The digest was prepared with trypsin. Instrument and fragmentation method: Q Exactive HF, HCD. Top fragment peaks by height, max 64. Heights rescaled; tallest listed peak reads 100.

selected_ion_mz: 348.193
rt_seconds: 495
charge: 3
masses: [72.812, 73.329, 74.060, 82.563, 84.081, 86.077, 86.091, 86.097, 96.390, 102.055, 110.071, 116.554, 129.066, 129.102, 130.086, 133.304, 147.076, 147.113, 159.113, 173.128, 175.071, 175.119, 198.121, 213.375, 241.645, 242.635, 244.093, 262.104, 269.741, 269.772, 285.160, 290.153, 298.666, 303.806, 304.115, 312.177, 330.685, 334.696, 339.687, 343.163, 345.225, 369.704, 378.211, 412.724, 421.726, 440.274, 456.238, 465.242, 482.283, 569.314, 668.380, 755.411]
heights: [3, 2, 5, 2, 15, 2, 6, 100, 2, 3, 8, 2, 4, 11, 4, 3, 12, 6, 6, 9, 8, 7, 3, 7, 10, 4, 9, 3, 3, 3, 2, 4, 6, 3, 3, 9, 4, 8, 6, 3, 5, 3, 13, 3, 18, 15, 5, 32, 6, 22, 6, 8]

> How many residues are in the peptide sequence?
9 residues long.

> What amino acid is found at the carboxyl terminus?
K, lysine.

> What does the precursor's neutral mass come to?
Subtract 1.00728 from the m/z and multiply the result by 3: 1041.557 Da.

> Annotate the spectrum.
y1 = 147.113 | y1^2 = 74.060 | y3 = 440.274 | y4 = 569.314 | y4^2 = 285.160 | y5 = 668.380 | y5^2 = 334.696 | y6 = 755.411 | y6^2 = 378.211 | y7^2 = 421.726 | y8^2 = 465.242 | y1-H2O = 129.102 | y1-NH3 = 130.086 | y6-NH3^2 = 369.704 | y7-H2O^2 = 412.724 | b5-H2O = 456.238 | a2 = 173.128 | internal SS-CO = 147.076 | internal SS = 175.071 | internal SSS-H2O = 244.093 | internal SSS = 262.104 | imm K-NH3 = 84.081 | imm L/I = 86.097 | imm E = 102.055 | imm H = 110.071

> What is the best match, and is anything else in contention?
ISSSVEHRK
P(correct): 0.99
Could also be: none

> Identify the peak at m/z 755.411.
Identity of m/z 755.411: y6 - the last 6 residues (SVEHRK), charge 1+.

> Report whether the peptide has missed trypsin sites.
Number missed: 1, directly after R8.

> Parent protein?
Polyphosphate kinase (ppk, A0A1H4J1E5, Maribacter dokdonensis), residues 251 to 259 (shared; other genes: 1).